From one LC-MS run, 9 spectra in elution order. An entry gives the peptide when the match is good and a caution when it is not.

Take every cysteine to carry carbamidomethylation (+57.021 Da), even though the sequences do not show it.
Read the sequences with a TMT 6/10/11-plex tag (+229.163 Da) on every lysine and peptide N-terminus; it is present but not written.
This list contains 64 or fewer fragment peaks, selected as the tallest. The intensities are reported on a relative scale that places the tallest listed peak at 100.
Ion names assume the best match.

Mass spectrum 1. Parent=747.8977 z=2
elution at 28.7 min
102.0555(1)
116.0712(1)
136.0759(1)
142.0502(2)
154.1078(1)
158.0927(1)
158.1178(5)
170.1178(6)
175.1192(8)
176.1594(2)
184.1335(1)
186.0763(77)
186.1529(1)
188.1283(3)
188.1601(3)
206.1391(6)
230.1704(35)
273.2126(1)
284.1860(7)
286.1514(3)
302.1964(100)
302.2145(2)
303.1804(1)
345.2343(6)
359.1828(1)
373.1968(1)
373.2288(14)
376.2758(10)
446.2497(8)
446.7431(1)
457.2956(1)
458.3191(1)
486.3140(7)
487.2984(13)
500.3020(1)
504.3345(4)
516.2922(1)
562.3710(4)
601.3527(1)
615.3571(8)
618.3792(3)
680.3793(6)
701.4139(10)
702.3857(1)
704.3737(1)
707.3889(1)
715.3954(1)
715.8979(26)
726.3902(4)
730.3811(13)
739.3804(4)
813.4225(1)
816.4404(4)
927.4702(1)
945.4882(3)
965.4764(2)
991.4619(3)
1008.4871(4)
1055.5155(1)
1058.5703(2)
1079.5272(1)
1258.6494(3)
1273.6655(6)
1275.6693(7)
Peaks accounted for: [(376.28, "y1+ +K"), (504.33, "y2+ +Q"), (618.38, "y3+ +N"), (373.23, "b1+ +E(me)"), (486.31, "b2+ +L"), (615.36, "b3+ +E"), (730.38, "b4+ +D"), (991.46, "b6+ +M(ox)N"), (601.35, "y3-NH3+"), (701.41, "y4-CH4SO+"), (816.44, "y5-CH4SO+"), (945.49, "y6-CH4SO+"), (1058.57, "y7-CH4SO+"), (813.42, "b5-CH4SO+"), (1055.52, "b7-CH4SO+"), (345.23, "a1+"), (458.32, "a2+"), (702.39, "a4+"), (715.90, "precursor-CH4SO++"), (739.38, "precursor-NH3++"), (102.06, "Imm-E"), (230.17, "whole tag")]
Proposed peptides:
1) E(me)LEDM(ox)NQK (90%)
Precursor error: +0.5 ppm; Backbone bonds with an ion: 7 of 7; Neutral mass: 1493.781 Da

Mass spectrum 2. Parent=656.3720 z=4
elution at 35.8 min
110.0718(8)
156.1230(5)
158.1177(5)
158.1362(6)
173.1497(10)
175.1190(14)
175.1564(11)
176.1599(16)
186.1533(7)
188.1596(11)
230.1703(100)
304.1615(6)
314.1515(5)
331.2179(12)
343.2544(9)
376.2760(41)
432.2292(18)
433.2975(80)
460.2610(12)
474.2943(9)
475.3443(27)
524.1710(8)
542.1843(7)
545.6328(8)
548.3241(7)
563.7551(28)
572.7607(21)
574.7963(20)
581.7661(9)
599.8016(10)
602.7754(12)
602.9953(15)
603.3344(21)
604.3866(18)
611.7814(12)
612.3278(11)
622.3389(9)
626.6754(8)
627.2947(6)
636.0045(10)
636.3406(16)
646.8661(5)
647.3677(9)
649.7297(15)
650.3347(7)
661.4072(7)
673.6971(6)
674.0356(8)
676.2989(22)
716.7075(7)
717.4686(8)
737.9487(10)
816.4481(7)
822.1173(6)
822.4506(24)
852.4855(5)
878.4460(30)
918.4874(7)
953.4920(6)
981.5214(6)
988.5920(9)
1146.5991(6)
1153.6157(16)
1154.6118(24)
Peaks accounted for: [(376.28, "y1+ +K"), (475.34, "y2+ +V"), (604.39, "y3+ +E"), (717.47, "y4+ +L"), (988.59, "y7+ +GE(me)A"), (737.95, "y9++ +KE"), (649.73, "y11+++ +KD"), (432.23, "b2+ +SD"), (676.30, "b4+ +ED"), (574.80, "b6++ +KD"), (545.63, "b8+++ +KE"), (612.33, "b10+++ +GE(me)"), (636.00, "b11+++ +A"), (673.70, "b12+++ +L"), (716.71, "b13+++ +E"), (230.17, "whole tag"), (636.34, "b11+++ M+1"), (674.04, "b12+++ M+1")]
Proposed peptides:
1) SDEDKDKEGE(me)ALEVK (75%)
2) SDEDKDKE(me)GEALEVK (10%)
Neutral mass: 2621.459 Da

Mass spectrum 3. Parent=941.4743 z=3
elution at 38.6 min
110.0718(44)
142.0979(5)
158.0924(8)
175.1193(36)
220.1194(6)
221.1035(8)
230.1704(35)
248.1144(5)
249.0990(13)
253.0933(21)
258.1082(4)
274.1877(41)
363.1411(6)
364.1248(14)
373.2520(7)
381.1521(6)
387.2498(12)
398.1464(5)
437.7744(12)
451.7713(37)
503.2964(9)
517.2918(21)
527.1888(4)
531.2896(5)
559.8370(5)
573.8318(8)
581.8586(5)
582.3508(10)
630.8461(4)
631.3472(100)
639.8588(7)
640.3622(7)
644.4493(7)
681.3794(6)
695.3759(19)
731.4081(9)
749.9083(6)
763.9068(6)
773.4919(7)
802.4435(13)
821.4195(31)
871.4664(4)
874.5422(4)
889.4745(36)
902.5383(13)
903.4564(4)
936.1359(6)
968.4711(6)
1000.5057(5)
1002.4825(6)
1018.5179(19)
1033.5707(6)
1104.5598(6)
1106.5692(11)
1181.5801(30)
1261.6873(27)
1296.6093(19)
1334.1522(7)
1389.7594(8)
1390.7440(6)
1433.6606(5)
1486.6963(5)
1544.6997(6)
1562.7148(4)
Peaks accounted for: [(175.12, "y1+ +R"), (274.19, "y2+ +V"), (531.29, "y4+ +QE"), (731.41, "y6+ +SL"), (802.44, "y7+ +A"), (889.47, "y8+ +S"), (1018.52, "y9+ +E"), (1181.58, "y10+ +Y"), (1296.61, "y11+ +D"), (1433.66, "y12+ +H"), (644.45, "b2+ +GK"), (773.49, "b3+ +E"), (387.25, "b3++"), (902.54, "b4+ +E"), (451.77, "b4++"), (1033.57, "b5+ +M"), (517.29, "b5++"), (573.83, "b6++ +L"), (1261.69, "b7+ +N(deam)"), (631.35, "b7++"), (695.38, "b8++ +Q"), (763.91, "b9++ +H"), (821.42, "b10++ +D"), (158.09, "y1-NH3+"), (871.47, "y8-H2O+"), (1000.51, "y9-H2O+"), (1544.70, "y13-NH3+"), (1002.48, "b13-NH3++"), (874.54, "a4+"), (253.09, "internal-HD"), (258.11, "internal-QE"), (381.15, "internal-N(deam)QH"), (110.07, "Imm-H"), (230.17, "whole tag")]
Proposed peptides:
1) GKEEMLN(deam)QHDYESASLQEVR (99%)
Precursor error: +1.9 ppm; Backbone bonds with an ion: 16 of 19; Neutral mass: 2821.401 Da

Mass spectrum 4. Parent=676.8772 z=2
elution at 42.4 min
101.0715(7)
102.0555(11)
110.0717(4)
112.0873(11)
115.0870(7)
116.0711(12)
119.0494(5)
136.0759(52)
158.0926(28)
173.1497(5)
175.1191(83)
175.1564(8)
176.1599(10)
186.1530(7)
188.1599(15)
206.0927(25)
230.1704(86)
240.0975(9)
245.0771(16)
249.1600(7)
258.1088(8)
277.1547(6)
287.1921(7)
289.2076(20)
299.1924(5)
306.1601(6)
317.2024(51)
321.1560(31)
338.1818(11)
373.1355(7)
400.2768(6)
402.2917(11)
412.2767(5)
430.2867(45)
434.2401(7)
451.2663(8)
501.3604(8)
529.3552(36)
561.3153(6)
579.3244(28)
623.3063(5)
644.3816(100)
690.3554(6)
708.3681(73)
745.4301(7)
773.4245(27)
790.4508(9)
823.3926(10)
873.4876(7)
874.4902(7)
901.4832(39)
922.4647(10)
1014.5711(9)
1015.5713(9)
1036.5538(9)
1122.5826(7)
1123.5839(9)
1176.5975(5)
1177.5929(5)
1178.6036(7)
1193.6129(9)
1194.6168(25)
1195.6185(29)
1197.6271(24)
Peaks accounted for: [(175.12, "y1+ +R"), (338.18, "y2+ +Y"), (451.27, "y3+ +L"), (579.32, "y4+ +Q"), (708.37, "y5+ +E"), (823.39, "y6+ +D"), (922.46, "y7+ +V"), (317.20, "b1+ +S"), (430.29, "b2+ +L"), (529.36, "b3+ +V"), (644.38, "b4+ +D"), (773.42, "b5+ +E"), (901.48, "b6+ +Q"), (1014.57, "b7+ +L"), (158.09, "y1-NH3+"), (321.16, "y2-NH3+"), (434.24, "y3-NH3+"), (561.32, "y4-H2O+"), (690.36, "y5-H2O+"), (412.28, "b2-H2O+"), (289.21, "a1+"), (402.29, "a2+"), (501.36, "a3+"), (745.43, "a5+"), (873.49, "a6+"), (240.10, "internal-EQ-H2O"), (245.08, "internal-DE"), (249.16, "internal-LY-CO"), (258.11, "internal-EQ"), (277.15, "internal-LY"), (373.14, "internal-DEQ"), (101.07, "Imm-Q"), (102.06, "Imm-E"), (112.09, "Imm-R-NH3"), (136.08, "Imm-Y"), (230.17, "whole tag"), (874.49, "a6+ M+1"), (1015.57, "b7+ M+1")]
Proposed peptides:
1) SLVDEQLYR isolated at M+1 (99%)
Backbone bonds with an ion: 8 of 8; Neutral mass: 1351.740 Da (M+1 peak)

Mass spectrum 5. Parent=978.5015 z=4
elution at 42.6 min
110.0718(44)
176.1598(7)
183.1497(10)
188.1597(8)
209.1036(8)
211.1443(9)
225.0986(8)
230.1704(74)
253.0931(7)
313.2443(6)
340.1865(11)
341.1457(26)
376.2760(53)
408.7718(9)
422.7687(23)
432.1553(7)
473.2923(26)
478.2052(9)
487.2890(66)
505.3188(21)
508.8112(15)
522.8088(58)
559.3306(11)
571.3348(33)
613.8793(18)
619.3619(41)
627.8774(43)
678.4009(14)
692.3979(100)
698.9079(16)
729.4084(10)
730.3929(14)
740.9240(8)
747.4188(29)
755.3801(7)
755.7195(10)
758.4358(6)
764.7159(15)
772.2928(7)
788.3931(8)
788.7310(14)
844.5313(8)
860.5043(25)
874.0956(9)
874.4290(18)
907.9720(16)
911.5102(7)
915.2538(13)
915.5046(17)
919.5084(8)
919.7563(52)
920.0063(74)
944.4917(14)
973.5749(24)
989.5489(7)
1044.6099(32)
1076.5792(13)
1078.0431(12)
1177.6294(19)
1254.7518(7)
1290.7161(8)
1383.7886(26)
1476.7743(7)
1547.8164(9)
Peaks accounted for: [(376.28, "y1+ +K"), (505.32, "y2+ +E"), (619.36, "y3+ +N"), (747.42, "y4+ +Q"), (860.50, "y5+ +I"), (989.55, "y6+ +E"), (1076.58, "y7+ +S"), (1177.63, "y8+ +T"), (1290.72, "y9+ +I"), (1476.77, "y11+ +GE"), (1547.82, "y12+ +A"), (844.53, "b3+ +QKE"), (422.77, "b3++"), (973.57, "b4+ +E"), (487.29, "b4++"), (1044.61, "b5+ +A"), (522.81, "b5++"), (571.33, "b6++ +P"), (1254.75, "b7+ +L"), (627.88, "b7++"), (1383.79, "b8+ +E"), (692.40, "b8++"), (740.92, "b9++ +P"), (907.97, "b12++ +SCS"), (1078.04, "b16++"), (764.72, "b17+++ +H"), (788.39, "b18+++ +A"), (874.10, "b21+++ +AGE"), (729.41, "y4-H2O+"), (730.39, "y4-NH3+"), (183.15, "internal-PL-CO"), (209.10, "internal-HA"), (211.14, "internal-PL"), (225.10, "internal-DH-CO"), (253.09, "internal-DH"), (340.19, "internal-PLE"), (341.15, "internal-PGAD"), (432.16, "internal-PSCS"), (478.21, "internal-PGADH"), (110.07, "Imm-H"), (230.17, "whole tag"), (788.73, "b18+++ M+1"), (874.43, "b21+++ M+1")]
Proposed peptides:
1) QKEEAPLEPSCSPGADHAAGEITSEIQNEK isolated at M+1 (99%)
Backbone bonds with an ion: 21 of 29; Neutral mass: 3909.977 Da (M+1 peak)

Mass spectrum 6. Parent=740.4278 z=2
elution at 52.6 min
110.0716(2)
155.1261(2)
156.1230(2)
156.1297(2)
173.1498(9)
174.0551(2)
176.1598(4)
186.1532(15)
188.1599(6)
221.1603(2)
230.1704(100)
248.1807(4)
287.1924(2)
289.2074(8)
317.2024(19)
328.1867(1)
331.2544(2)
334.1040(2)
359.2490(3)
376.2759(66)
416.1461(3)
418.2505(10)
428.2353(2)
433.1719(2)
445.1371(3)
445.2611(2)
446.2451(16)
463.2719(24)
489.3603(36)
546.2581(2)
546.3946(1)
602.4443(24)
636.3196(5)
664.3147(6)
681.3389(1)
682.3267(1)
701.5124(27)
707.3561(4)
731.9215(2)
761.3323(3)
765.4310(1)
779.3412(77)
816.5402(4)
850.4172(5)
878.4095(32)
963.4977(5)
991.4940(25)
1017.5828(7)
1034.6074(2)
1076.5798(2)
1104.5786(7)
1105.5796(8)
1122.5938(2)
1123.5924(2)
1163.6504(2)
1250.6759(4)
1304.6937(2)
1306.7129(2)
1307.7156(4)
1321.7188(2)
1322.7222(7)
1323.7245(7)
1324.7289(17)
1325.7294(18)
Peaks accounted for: [(376.28, "y1+ +K"), (489.36, "y2+ +L"), (602.44, "y3+ +L"), (701.51, "y4+ +V"), (816.54, "y5+ +D"), (1034.61, "y6+ +W(diox)"), (1163.65, "y7+ +E"), (317.20, "b1+ +S"), (446.25, "b2+ +E"), (664.31, "b3+ +W(diox)"), (779.34, "b4+ +D"), (878.41, "b5+ +V"), (991.49, "b6+ +L"), (1104.58, "b7+ +L"), (359.25, "y1-NH3+"), (1017.58, "y6-NH3+"), (428.24, "b2-H2O+"), (761.33, "b4-H2O+"), (289.21, "a1+"), (418.25, "a2+"), (636.32, "a3+"), (850.42, "a5+"), (963.50, "a6+"), (1076.58, "a7+"), (328.19, "internal-DVL"), (334.10, "internal-W(diox)D"), (433.17, "internal-W(diox)DV"), (546.26, "internal-W(diox)DVL"), (230.17, "whole tag"), (1105.58, "b7+ M+1")]
Proposed peptides:
1) SEW(diox)DVLLK (90%)
Precursor error: +1.6 ppm; Backbone bonds with an ion: 7 of 7; Neutral mass: 1478.841 Da

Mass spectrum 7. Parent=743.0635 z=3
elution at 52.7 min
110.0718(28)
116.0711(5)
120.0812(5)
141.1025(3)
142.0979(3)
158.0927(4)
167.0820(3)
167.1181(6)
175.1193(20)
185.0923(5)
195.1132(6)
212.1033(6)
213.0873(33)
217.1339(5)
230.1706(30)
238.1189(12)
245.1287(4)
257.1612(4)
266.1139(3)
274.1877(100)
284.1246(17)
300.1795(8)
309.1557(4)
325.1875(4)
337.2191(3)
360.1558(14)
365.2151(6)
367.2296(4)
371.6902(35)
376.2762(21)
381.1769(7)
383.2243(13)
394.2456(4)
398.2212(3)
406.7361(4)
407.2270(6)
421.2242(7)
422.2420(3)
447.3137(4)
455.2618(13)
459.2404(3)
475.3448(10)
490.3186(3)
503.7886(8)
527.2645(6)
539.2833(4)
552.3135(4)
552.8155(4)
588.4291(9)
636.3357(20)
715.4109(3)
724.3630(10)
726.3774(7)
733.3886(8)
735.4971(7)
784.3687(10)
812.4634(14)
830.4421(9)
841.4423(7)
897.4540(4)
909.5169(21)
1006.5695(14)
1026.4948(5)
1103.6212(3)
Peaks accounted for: [(175.12, "y1+ +R"), (274.19, "y2+ +V"), (195.11, "y3++ +D"), (715.41, "y6+ +NIV"), (812.46, "y7+ +P"), (406.74, "y7++"), (909.52, "y8+ +P"), (455.26, "y8++"), (1006.57, "y9+ +P"), (503.79, "y9++"), (1103.62, "y10+ +P"), (552.31, "y10++"), (383.22, "b1+ +H(ox)"), (371.69, "b4++ +PFD"), (841.44, "b5+ +V"), (421.22, "b5++"), (527.26, "b7++ +PD"), (158.09, "y1-NH3+"), (257.16, "y2-NH3+"), (398.22, "y7-NH3++"), (636.34, "y12-H2O++"), (724.36, "b4-H2O+"), (185.09, "internal-PD-CO"), (212.10, "internal-PN"), (213.09, "internal-PD"), (217.13, "internal-PF-CO"), (245.13, "internal-PF"), (284.12, "internal-PDA"), (309.16, "internal-PPN"), (325.19, "internal-PNI"), (360.16, "internal-PFD"), (381.18, "internal-PDAP"), (422.24, "internal-PPNI"), (539.28, "internal-PNIVD"), (110.07, "Imm-H"), (120.08, "Imm-F"), (230.17, "whole tag"), (552.82, "y10++ M+1")]
Proposed peptides:
1) H(ox)PFDVPDAPPPPNIVDVR (40%)
2) HP(ox)FDVPDAPPPPNIVDVR (30%)
Neutral mass: 2226.169 Da

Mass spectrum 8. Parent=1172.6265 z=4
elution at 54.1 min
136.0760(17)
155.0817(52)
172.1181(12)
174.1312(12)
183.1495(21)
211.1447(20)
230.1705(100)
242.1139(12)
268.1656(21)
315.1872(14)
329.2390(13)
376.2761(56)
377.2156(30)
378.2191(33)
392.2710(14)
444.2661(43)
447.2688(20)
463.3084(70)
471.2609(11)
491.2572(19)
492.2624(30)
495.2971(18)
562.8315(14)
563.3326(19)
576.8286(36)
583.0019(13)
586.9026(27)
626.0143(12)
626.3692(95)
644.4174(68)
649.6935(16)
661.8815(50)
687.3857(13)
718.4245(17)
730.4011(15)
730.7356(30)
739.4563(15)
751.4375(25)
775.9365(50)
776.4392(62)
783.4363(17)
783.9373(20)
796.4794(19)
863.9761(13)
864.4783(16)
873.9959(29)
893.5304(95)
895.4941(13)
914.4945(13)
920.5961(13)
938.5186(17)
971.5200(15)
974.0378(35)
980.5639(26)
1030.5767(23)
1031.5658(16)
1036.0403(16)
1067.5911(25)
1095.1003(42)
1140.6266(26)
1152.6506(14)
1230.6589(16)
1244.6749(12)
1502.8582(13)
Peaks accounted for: [(376.28, "y1+ +K"), (463.31, "y2+ +S"), (626.37, "y3+ +Y"), (739.46, "y4+ +L"), (796.48, "y5+ +G"), (893.53, "y6+ +P"), (447.27, "y6++"), (980.56, "y7+ +S"), (1067.59, "y8+ +S"), (1230.66, "y9+ +Y"), (586.90, "b4++"), (644.42, "b5++ +D"), (874.00, "b9++"), (583.00, "b9+++"), (938.52, "b10++ +E"), (626.01, "b10+++"), (974.04, "b11++ +A"), (649.69, "b11+++"), (1030.58, "b12++ +L"), (687.39, "b12+++"), (1095.10, "b13++ +E"), (730.40, "b13+++"), (1244.67, "b16++ +LEG"), (155.08, "internal-GP"), (183.15, "internal-PL-CO"), (211.14, "internal-PL"), (242.11, "internal-SPG"), (268.17, "internal-GPL"), (471.26, "internal-LIMP(ox)"), (136.08, "Imm-Y"), (230.17, "whole tag"), (730.74, "b13+++ M+1")]
Proposed peptides:
1) KKLDDQSEDEALELEGPLIMP(ox)GSGSIYSSPGLYSK isolated at M+1 (65%)
2) KKLDDQSEDEALELEGPLIM(ox)PGSGSIYSSPGLYSK isolated at M+1 (25%)
Neutral mass: 4686.477 Da (M+1 peak)

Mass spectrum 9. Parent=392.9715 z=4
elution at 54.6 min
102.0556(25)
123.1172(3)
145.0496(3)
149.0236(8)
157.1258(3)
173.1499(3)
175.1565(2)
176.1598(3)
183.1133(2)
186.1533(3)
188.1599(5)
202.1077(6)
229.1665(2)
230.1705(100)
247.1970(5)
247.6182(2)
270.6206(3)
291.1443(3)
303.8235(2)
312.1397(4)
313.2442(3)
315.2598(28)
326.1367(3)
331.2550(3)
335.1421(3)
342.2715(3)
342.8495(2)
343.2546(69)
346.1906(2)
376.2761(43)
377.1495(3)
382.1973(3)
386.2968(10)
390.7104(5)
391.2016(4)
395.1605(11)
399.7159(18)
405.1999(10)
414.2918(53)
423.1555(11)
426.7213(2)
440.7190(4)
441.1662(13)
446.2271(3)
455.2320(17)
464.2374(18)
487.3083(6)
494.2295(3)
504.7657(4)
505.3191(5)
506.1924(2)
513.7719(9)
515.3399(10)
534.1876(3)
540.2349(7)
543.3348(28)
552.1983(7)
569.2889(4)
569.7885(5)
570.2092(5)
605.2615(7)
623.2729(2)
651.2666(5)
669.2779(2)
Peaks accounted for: [(376.28, "y1+ +K"), (505.32, "y2+ +E"), (464.24, "y6++"), (513.77, "y7++ +V"), (343.25, "b1+ +L"), (414.29, "b2+ +A"), (543.33, "b3+ +E"), (487.31, "y2-H2O+"), (455.23, "y6-H2O++"), (504.77, "y7-H2O++"), (569.29, "y8-H2O++"), (315.26, "a1+"), (386.30, "a2+"), (515.34, "a3+"), (423.16, "internal-E(ca)AAL"), (102.06, "Imm-E"), (230.17, "whole tag"), (569.79, "y8-H2O++ M+1")]
Proposed peptides:
1) LAEVEAALEK with a calcium ion in place of two protons (+37.947 Da) (unlocalised) (90%)
Neutral mass: 1567.857 Da

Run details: This one is from Mus musculus. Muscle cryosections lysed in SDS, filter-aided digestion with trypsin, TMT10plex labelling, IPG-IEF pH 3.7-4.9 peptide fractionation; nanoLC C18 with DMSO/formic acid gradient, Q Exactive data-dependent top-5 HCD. The sample: strain: C57BL/6 background; material: tibialis anterior muscle; health: mixed: healthy and Duchenne muscular dystrophy models; time: 16 weeks of age; multiplexed genotypes: wild type, mdx, mdx52 (3 mice each); fraction: IEF fraction 37. Enzyme: trypsin. The instrument in this experiment was Q Exactive; ions were fragmented by HCD.